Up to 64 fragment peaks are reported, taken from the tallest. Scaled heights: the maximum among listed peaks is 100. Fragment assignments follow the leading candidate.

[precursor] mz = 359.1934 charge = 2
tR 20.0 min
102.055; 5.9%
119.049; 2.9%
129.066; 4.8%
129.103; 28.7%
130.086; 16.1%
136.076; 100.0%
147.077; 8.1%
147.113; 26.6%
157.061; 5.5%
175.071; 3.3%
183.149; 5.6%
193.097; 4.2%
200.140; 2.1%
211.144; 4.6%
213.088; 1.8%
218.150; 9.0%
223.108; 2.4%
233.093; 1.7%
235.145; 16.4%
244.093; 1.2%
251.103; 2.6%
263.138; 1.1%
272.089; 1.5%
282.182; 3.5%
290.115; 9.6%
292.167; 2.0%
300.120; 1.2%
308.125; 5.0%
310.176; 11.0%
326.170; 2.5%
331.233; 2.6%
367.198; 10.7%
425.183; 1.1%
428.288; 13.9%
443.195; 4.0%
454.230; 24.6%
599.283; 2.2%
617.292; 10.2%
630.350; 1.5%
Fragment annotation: 129.10 y1-H2O | 147.11 y1 | 130.09 y1-NH3 | 428.29 y4 | 218.15 y2 | 147.08 a2 | 157.06 b2-H2O | 282.18 internal PLA | 175.07 b2 | 331.23 y3 | 326.17 internal DPL | 200.14 y2-H2O | 272.09 b3-H2O | 630.35 y6 | 300.12 internal SDP
Best candidate: SSDPLAK, confident, 99%
Modifications: none
Calculated monoisotopic mass: 716.3705 Da
Matched intensity: 35%
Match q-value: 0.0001
Order not fixed by the main ion series: none

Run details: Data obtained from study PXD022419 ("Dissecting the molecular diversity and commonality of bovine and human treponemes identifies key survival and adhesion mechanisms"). Sample conditions: material: cell pellet. Protease for the digest: trypsin. Source instrument: Q Exactive.